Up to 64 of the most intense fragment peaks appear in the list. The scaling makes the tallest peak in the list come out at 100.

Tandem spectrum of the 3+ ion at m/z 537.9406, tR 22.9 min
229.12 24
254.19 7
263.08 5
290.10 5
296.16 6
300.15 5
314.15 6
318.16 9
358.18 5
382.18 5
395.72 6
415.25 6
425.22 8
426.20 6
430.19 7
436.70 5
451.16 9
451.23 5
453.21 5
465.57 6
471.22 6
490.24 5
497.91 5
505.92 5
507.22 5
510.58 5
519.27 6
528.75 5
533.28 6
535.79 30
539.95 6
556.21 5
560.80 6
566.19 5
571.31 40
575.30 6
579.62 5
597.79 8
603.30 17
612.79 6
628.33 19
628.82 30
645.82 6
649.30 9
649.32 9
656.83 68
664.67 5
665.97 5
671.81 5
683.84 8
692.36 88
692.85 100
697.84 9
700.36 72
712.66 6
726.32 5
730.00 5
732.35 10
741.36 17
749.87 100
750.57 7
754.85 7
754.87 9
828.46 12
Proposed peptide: LDAGNAGNAKPEEVAR, 0.99
Molecular formula: C66H110N22O25
Monoisotopic mass: 1610.8012 Da
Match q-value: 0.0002
Neutral mass: 1610.800 Da
Peak assignments:
229.12 24 b2
254.19 7 unassigned
263.08 5 unassigned
290.10 5 unassigned
296.16 6 unassigned
300.15 5 b3
314.15 6 unassigned
318.16 9 unassigned
358.18 5 unassigned
382.18 5 unassigned
395.72 6 unassigned
415.25 6 unassigned
425.22 8 unassigned
426.20 6 unassigned
430.19 7 unassigned
436.70 5 unassigned
451.16 9 unassigned
451.23 5 unassigned
453.21 5 b5-H2O
465.57 6 unassigned
471.22 6 b5
490.24 5 unassigned
497.91 5 unassigned
505.92 5 unassigned
507.22 5 unassigned
510.58 5 unassigned
519.27 6 unassigned
528.75 5 unassigned
533.28 6 unassigned
535.79 30 y10++
539.95 6 unassigned
556.21 5 unassigned
560.80 6 unassigned
566.19 5 unassigned
571.31 40 y11++
575.30 6 unassigned
579.62 5 unassigned
597.79 8 unassigned
603.30 17 y5
612.79 6 unassigned
628.33 19 y12++
628.82 30 unassigned
645.82 6 unassigned
649.30 9 unassigned
649.32 9 unassigned
656.83 68 y13++
664.67 5 unassigned
665.97 5 unassigned
671.81 5 unassigned
683.84 8 b14++
692.36 88 y14++
692.85 100 y14++ iso1
697.84 9 unassigned
700.36 72 y6
712.66 6 unassigned
726.32 5 unassigned
730.00 5 unassigned
732.35 10 unassigned
741.36 17 y15-NH3++
749.87 100 y15++
750.57 7 unassigned
754.85 7 unassigned
754.87 9 unassigned
828.46 12 y7

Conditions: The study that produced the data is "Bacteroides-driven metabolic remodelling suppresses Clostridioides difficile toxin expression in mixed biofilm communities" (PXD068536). Taxonomy: Phocaeicola dorei CL02T00C15. Sample details: strain: CL02T00C15; medium: SAB+ broth. Digestion enzyme: trypsin. Acquired on timsTOF Pro.